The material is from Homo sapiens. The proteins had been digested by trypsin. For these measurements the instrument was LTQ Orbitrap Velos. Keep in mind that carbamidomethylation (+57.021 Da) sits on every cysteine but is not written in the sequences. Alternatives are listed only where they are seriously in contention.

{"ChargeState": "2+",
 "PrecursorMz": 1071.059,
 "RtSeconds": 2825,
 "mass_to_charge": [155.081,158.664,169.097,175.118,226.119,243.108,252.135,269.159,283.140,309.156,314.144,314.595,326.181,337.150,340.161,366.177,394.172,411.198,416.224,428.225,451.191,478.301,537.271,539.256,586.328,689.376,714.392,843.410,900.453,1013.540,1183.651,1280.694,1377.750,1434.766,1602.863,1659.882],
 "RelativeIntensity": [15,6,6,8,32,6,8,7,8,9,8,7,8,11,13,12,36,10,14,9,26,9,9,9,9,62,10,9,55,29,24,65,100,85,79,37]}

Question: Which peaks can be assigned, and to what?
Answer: 175.12 -> y1 +R; 416.22 -> y4 +SGP; 586.33 -> y6 +GI; 714.39 -> y7 +Q; 900.45 -> y9 +GE; 1013.54 -> y10 +I; 1183.65 -> y12 +GL; 1280.69 -> y13 +P; 1377.75 -> y14 +P; 689.38 -> y14 2+; 1434.77 -> y15 +G; 1602.86 -> y17 +PA; 1659.88 -> y18 +G; 314.14 -> b4; 411.20 -> b5 +P; 539.26 -> b7 +AG; 394.17 -> b5-NH3; 843.41 -> b11-H2O; 155.08 -> int GP; 169.10 -> int PA; 226.12 -> int GPA; 252.14 -> int GPP; 283.14 -> int QGP; 309.16 -> int GPPG; 478.30 -> int PPGLI

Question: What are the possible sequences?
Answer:
  GAQGPAGPAGPPGLIGEQGISGPR (very strong)